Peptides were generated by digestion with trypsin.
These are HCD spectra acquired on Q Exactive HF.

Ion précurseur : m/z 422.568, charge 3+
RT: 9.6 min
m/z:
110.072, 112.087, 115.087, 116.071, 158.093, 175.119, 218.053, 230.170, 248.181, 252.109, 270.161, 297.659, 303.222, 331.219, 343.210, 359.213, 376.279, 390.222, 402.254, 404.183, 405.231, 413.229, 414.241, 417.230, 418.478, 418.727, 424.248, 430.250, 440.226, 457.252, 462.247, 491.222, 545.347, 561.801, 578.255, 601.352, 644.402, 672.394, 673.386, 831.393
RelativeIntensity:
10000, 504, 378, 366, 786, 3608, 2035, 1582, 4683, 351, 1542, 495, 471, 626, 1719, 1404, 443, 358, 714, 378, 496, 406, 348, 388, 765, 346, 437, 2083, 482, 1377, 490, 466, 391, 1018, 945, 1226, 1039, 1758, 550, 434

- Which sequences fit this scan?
    [+229.1629]-GLSGGAHNPAR: confident, 98%

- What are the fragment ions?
  175.119,y1
343.210,y3
457.252,y4
297.659,y5²⁺
601.352,b5
672.394,b6
405.231,b7²⁺
462.247,b8²⁺
158.093,y1-NH3
440.226,y4-NH3
252.109,int. HN
110.072,imm. H
112.087,imm. R-NH3
230.170,cleaved tag